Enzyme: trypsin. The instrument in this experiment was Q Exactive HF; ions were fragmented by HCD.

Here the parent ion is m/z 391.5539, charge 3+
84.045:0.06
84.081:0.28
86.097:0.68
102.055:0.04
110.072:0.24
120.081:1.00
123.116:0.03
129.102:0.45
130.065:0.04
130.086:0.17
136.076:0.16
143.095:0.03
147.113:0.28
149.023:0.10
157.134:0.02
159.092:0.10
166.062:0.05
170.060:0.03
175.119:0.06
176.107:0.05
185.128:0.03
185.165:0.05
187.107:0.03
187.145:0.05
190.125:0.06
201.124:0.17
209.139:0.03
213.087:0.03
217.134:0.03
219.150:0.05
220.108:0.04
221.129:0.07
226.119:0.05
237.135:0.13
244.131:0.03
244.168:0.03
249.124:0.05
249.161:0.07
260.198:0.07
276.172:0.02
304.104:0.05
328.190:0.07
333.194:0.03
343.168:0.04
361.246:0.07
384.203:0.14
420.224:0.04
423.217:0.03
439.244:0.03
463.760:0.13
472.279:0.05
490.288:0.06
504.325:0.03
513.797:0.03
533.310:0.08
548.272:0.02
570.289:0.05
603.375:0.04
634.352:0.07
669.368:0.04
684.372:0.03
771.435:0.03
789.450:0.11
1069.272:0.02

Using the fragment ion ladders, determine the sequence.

The 3+ precursor at m/z 391.5539 corresponds to a neutral mass of 1171.640 Da.

Reading the y ions from the C-terminus, with water plus a proton (19.018) as the start:
y1 147.113: +128.095 = K
y2 260.198: +113.085 = L/I
y3 361.246: +101.048 = T
y4 490.288: +129.042 = E
y5 603.375: +113.087 = L/I
y6 789.450: +186.075 = W
MH+ exceeds the last y ion by 383.20, corresponding to an unread stretch

b series, N-terminal residue first, counted from a proton (1.007):
b(n) 384.203: +383.196 = an unread stretch
b(n) 570.289: +186.086 = W

Combined: <gap 383.196>WLETLK. These steps give only the mass of each gap. Mass does not tell L from I, so L stands for either.

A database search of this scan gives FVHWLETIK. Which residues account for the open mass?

- FVH: calculated 383.196, observed 383.196
The peptide's calculated mass is 1171.639 Da.

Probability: 99%
Identified fragments: 84.045: imm. E-H2O; 84.081: imm. K-NH3; 86.097: imm. L/I; 102.055: imm. E; 110.072: imm. H; 120.081: imm. F; 129.102: y1-H2O; 130.086: y1-NH3; 147.113: y1; 159.092: imm. W; 219.150: a2; 237.135: y4-NH3++; 260.198: y2; 361.246: y3; 384.203: b3; 423.217: int(VHW); 463.760: y7++; 472.279: y4-H2O; 490.288: y4; 570.289: b4; 603.375: y5; 771.435: y6-H2O; 789.450: y6